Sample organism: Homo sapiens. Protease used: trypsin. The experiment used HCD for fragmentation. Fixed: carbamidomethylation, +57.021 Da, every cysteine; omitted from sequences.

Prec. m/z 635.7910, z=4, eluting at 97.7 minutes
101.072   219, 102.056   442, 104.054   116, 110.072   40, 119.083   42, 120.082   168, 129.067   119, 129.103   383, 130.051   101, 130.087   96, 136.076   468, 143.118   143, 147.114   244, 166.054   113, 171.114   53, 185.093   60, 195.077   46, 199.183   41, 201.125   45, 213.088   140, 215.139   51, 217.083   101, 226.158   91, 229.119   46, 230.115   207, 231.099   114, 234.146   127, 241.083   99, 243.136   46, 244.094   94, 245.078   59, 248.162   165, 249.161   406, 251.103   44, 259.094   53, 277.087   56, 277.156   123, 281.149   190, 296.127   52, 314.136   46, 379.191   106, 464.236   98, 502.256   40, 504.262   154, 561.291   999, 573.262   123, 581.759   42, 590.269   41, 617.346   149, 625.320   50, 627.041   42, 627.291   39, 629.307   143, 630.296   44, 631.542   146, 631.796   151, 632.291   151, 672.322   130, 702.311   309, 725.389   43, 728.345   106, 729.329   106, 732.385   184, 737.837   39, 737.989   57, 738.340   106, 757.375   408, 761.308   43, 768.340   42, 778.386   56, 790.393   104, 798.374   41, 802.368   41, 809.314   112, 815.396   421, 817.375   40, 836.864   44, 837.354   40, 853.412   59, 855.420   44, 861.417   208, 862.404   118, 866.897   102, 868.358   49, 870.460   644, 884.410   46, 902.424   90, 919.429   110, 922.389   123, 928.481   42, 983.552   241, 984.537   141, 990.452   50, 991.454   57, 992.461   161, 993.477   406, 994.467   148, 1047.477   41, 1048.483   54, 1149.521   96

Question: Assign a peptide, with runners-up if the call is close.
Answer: KPFMLDEEGDTQTEETQPSETK 99%

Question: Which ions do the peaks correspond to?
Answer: 101.072 (imm(Q)) | 102.056 (imm(E)) | 104.054 (imm(M)) | 120.082 (imm(F)) | 129.103 (y_1-H2O) | 130.087 (y_1-NH3) | 147.114 (y_1) | 226.158 (b_2) | 248.162 (y_2) | 281.149 (y_5(2+)) | 296.127 (internal PSE-H2O) | 314.136 (internal PSE) | 464.236 (y_4) | 504.262 (b_4) | 561.291 (y_5) | 581.759 (b_10(2+)) | 617.346 (b_5) | 630.296 (y_11-H2O(2+)) | 631.542 (parent-NH3(4+)) | 631.796 (parent-NH3(4+) iso1) | 632.291 (b_11(2+)) | 672.322 (y_6-NH3) | 732.385 (b_6) | 737.837 (b_13-H2O(2+)) | 738.340 (y_13-H2O(2+)) | 790.393 (y_7) | 861.417 (b_7) | 902.424 (y_8-NH3) | 919.429 (y_8) | 990.452 (b_8) | 991.454 (b_8 iso1) | 1047.477 (b_9) | 1048.483 (y_9) | 1149.521 (y_10)

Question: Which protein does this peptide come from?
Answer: Eukaryotic translation initiation factor 2 subunit 2 (EIF2S2, P20042), residues 21 to 42.

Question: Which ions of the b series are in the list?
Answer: b2, b4, b5, b6, b7, b8, b9, b10 and b11.

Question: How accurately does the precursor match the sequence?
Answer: The calculated m/z comes out at 635.7891, for an error of +3.0 ppm.